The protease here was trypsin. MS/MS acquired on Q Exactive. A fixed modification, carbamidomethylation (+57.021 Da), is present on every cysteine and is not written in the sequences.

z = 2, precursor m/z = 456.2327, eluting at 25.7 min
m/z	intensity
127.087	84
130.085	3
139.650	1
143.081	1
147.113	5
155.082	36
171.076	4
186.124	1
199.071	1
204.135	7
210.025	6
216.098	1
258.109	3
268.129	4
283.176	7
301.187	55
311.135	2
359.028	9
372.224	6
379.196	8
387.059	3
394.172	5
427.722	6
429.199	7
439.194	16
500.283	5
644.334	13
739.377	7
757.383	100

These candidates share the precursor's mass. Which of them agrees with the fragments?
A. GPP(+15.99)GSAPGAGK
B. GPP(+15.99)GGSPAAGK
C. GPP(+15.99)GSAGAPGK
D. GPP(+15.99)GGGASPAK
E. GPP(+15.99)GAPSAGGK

Select C (GPP(+15.99)GSAGAPGK). The b and y ion matches total 9 for A, 8 for B, 11 for C, 8 for D and 8 for E.

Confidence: fairly confident
Fragment annotation:
147.11 y1
204.14 y2
301.19 y3
372.22 y4
500.28 y6
644.33 y8
757.38 y9
379.20 y9++
427.72 y10++
155.08 b2
268.13 b3
130.09 y1-NH3
186.12 y2-H2O
283.18 y3-H2O
739.38 y9-H2O
394.17 b5-H2O
127.09 a2
143.08 internal P(+15.99)G-CO
171.08 internal P(+15.99)G
216.10 internal GSA
258.11 internal P(+15.99)GS